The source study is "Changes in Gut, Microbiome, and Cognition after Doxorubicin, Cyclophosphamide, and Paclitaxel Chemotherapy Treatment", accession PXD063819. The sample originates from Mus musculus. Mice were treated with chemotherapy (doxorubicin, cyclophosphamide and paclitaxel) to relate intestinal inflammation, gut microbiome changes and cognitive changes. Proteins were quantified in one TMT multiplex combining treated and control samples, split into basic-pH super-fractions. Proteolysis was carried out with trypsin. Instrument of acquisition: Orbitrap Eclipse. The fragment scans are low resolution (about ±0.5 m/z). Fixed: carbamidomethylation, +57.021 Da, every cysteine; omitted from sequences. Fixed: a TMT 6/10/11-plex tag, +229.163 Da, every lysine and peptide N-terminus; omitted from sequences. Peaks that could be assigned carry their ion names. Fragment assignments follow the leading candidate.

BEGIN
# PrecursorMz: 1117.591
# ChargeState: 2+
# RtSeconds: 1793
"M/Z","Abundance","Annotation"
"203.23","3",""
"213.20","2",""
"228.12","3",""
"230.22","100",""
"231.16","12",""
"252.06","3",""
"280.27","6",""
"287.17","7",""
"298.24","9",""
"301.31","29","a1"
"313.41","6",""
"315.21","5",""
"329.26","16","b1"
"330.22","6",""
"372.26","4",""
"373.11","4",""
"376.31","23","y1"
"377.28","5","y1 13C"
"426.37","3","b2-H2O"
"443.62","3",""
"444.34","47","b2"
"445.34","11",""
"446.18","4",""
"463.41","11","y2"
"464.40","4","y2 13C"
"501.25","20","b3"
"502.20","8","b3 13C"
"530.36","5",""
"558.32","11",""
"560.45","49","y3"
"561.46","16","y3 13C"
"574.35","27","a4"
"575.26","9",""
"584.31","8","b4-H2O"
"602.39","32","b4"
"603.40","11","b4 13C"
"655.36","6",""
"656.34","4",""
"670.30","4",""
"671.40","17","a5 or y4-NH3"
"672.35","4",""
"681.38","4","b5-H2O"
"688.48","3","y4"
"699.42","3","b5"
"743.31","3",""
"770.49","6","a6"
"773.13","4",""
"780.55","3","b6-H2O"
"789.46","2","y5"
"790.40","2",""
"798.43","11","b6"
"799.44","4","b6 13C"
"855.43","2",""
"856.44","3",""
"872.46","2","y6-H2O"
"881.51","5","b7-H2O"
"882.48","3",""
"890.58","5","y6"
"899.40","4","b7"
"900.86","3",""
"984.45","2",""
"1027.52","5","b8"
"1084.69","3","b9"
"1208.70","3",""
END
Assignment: VDGTPVTQGMETTQPSK (99%)
PTMs: only the fixed ones; Monoisotopic mass: 2233.1666 Da; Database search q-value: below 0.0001; Measured neutral mass: 2233.167 Da; Order taken from the database: M10-E11